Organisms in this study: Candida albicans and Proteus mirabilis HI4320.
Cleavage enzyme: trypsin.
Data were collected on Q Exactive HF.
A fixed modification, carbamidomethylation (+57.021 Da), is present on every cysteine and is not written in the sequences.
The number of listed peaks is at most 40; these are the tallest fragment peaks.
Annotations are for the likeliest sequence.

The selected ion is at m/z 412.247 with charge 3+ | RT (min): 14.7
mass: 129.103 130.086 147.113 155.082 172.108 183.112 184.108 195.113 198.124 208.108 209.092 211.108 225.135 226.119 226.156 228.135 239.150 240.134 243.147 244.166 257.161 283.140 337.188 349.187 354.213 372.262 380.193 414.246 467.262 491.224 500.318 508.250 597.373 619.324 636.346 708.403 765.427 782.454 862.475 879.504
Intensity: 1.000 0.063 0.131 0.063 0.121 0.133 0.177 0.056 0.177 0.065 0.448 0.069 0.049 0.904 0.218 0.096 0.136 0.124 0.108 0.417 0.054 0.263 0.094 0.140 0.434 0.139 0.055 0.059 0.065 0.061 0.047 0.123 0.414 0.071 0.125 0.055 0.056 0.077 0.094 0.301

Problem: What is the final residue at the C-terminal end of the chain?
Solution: That is lysine (K).

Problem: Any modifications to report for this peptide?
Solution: No, none.

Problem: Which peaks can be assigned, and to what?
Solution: 147.11 (y(1)), 244.17 (y(2)), 372.26 (y(3)), 500.32 (y(4)), 597.37 (y(5)), 782.45 (y(7)), 879.50 (y(8)), 228.14 (b(2)), 129.10 (y(1)-18), 130.09 (y(1)-17), 226.16 (y(2)-18), 708.40 (y(6)-17), 765.43 (y(7)-17), 862.48 (y(8)-17), 211.11 (b(2)-17), 283.14 (int. PGQ), 354.21 (int. PQK), 380.19 (int. PGQP), 508.25 (int. PGQPQ), 636.35 (int. PGQPQK)

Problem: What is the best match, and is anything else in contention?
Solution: LNKPGQPQKPK (prob. 99%)

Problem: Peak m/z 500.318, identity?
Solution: At m/z 500.318 the ion is y(4), which denotes the last 4 residues (QKPK), charge 1+.